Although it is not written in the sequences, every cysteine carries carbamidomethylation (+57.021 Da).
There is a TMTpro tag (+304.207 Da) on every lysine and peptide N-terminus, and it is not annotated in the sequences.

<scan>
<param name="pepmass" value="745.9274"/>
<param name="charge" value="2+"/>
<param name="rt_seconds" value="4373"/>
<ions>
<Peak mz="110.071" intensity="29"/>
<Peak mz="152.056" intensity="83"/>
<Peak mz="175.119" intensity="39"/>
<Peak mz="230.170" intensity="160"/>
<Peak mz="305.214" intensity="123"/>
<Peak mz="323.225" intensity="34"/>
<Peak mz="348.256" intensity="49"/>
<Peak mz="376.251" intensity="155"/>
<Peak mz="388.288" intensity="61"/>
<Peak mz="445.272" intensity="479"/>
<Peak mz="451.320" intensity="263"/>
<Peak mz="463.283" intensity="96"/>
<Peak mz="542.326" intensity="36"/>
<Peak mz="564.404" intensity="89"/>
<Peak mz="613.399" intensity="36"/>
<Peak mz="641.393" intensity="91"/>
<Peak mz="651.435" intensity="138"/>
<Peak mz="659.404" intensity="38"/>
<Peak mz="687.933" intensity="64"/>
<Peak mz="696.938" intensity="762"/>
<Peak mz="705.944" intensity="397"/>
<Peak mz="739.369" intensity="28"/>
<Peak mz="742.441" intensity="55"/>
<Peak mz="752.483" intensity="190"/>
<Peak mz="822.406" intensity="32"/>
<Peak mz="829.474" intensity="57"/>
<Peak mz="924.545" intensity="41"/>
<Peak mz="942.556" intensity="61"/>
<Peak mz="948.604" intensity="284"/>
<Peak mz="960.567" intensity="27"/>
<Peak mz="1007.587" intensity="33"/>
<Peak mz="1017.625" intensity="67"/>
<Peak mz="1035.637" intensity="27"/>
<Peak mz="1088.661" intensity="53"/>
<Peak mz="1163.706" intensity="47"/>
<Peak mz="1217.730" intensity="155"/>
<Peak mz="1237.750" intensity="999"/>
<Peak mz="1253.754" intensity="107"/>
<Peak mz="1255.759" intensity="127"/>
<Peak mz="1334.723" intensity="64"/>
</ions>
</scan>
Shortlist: {"AS[+79.9663]PVTSLK": 0.99}
Mods: phosphorylation on S2
Theoretical neutral mass: 1489.8402 Da
Precursor mass error: +0.0 ppm
Explained intensity: 52%
Bond coverage: 6 of 7
Protein match: Trinucleotide repeat-containing gene 18 protein (Tnrc18, Q80WC3)
Protein's organism: Mus musculus
Measured neutral mass: 1489.840 Da
Residues whose order the peaks leave open: P3-V4
Ion assignments: 696.94 precursor-H3PO4++, 445.27 b2-H3PO4, 948.60 y6, 451.32 y1, 752.48 y4, 376.25 b1, 651.44 y3, 305.21 intact tag, 641.39 b4-H3PO4, 564.40 y2, 1017.63 y7-H3PO4, 942.56 b7-H3PO4, 829.47 b6-H3PO4, 742.44 b5-H3PO4, 348.26 a1, 542.33 b3-H3PO4, 822.41 b5-H2O, 739.37 b4

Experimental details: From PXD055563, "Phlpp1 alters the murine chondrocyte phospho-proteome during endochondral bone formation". In terms of species, the sample is from Mus musculus. Experimental condition: material: chondrocytes; extract: phosphopeptide enriched (Fe-NTA); fraction: 02. Protease for the digest: trypsin. Acquired on Orbitrap Fusion Lumos.